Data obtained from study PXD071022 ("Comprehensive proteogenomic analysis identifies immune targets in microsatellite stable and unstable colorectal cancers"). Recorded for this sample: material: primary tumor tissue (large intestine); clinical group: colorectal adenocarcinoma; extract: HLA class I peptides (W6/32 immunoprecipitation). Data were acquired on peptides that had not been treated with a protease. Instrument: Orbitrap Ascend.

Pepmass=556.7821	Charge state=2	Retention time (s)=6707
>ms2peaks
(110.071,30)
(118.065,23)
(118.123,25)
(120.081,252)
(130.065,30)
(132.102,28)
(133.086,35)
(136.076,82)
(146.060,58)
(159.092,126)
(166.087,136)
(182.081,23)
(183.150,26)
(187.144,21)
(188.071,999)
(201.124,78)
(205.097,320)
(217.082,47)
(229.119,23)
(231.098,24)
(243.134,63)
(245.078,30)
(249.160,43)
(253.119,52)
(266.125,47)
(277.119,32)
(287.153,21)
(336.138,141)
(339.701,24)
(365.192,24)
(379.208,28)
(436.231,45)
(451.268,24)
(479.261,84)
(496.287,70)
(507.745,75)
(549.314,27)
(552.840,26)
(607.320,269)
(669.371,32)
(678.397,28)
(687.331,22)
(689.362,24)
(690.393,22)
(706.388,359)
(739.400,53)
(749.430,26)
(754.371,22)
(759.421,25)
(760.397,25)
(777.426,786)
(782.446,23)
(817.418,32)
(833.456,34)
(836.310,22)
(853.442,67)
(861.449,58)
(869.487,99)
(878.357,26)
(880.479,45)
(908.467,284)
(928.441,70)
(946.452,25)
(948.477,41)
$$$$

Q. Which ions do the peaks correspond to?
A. y1+ +W 205.097; y2+ +M 336.138; b2+ +DI 229.119; b4+ +LH 479.261; b5+ +Q 607.320; b6+ +V 706.388; b7+ +A 777.426; b8+ +M 908.467; b6-NH3+ 689.362; b7-H2O+ 759.421; b7-NH3+ 760.397; a2+ 201.124; a4+ 451.268; a6+ 678.397; a7+ 749.430; int HQ 266.125; int HQV 365.192; int LHQ 379.208; int HQVA 436.231; imm H 110.071; imm W 159.092

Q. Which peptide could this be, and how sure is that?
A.
1) DILHQVAMW, 99%
Further peaks fit a co-eluting peptide: DESLRFLSF (2+), giving y1+ 166.087; b2+ 245.078; y2+ 253.119; y5+ 669.371; b7+ 861.449; y7+ 869.487; b8+ 948.477